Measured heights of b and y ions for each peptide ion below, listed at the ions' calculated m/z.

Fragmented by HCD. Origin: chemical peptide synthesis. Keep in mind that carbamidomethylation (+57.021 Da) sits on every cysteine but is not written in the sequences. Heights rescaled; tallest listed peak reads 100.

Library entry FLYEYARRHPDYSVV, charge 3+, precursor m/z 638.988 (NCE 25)
{118.086, 27} [y1]
{217.155, 7} [y2]
{261.160, 14} [b2]
{550.288, 5} [b8++]
{618.817, 5} [b9++]
{679.330, 8} [y6]
{681.849, 3} [y11++]
{724.857, 11} [b11++]
{746.371, 8} [y12++]
{806.389, 7} [b12++]
{827.902, 80} [y13++]
{849.905, 74} [b13++]
{884.444, 18} [y14++]
{899.439, 100} [b14++]

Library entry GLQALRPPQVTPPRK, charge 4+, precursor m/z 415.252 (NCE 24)
{147.113, 2} [y1]
{171.113, 34} [b2]
{249.163, 15} [y4++]
{299.171, 13} [b3]
{299.687, 13} [y5++]
{340.538, 4} [y9+++]
{349.221, 4} [y6++]
{368.727, 17} [b7++]
{370.208, 4} [b4]
{392.572, 9} [y10+++]
{400.267, 11} [y3]
{430.266, 19} [y11+++]
{453.945, 62} [y12+++]
{461.777, 4} [y8++]
{481.283, 4} [b9++]
{496.632, 19} [y13+++]
{497.319, 100} [y4]
{510.303, 23} [y9++]
{588.354, 15} [y10++]
{598.367, 36} [y5]
{644.896, 23} [y11++]
{680.415, 11} [y12++]
{697.436, 19} [y6]
{736.446, 4} [b7]

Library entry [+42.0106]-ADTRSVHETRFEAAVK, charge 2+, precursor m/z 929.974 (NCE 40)
{147.113, 33} [y1]
{229.082, 16} [b2]
{246.181, 21} [y2]
{317.218, 9} [y3]
{330.130, 12} [b3]
{388.255, 15} [y4]
{469.720, 18} [b8++]
{486.231, 25} [b4]
{520.244, 11} [b9++]
{573.263, 12} [b5]
{594.312, 5} [y10++]
{598.294, 11} [b10++]
{664.366, 6} [y6]
{672.331, 23} [b6]
{736.350, 17} [b12++]
{771.868, 9} [b13++]
{809.390, 23} [b7]
{815.937, 100} [y14++]
{820.468, 7} [y7]
{856.921, 8} [b15++]
{921.515, 45} [y8]
{938.433, 31} [b8]
{1050.558, 14} [y9]
{1187.617, 19} [y10]
{1286.685, 10} [y11]
{1373.717, 17} [y12]

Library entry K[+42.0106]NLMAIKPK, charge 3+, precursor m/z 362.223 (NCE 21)
{147.113, 4} [y1]
{243.176, 12} [y4++]
{244.166, 44} [y2]
{265.144, 3} [b4++]
{278.694, 15} [y5++]
{285.156, 34} [b2]
{300.662, 2} [b5++]
{344.215, 10} [y6++]
{357.204, 2} [b6++]
{372.261, 38} [y3]
{398.240, 100} [b3]
{400.757, 21} [y7++]
{457.778, 29} [y8++]
{469.778, 2} [b8++]
{485.345, 43} [y4]
{529.280, 25} [b4]
{556.382, 92} [y5]
{600.317, 18} [b5]
{687.422, 22} [y6]
{713.401, 4} [b6]

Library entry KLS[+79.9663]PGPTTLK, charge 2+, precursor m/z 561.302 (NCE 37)
{147.113, 82} [y1]
{242.186, 77} [b2]
{260.197, 27} [y2]
{361.245, 12} [y3]
{559.345, 34} [y5]
{616.366, 25} [y6]
{713.419, 100} [y7]

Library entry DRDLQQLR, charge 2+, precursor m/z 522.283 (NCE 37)
{175.119, 40} [y1]
{272.135, 8} [b2]
{288.203, 6} [y2]
{314.656, 4} [b5++]
{378.685, 3} [b6++]
{387.162, 11} [b3]
{416.262, 10} [y3]
{464.770, 100} [y7++]
{500.246, 10} [b4]
{544.320, 17} [y4]
{628.305, 20} [b5]
{657.404, 27} [y5]
{756.363, 23} [b6]
{772.431, 31} [y6]
{869.448, 8} [b7]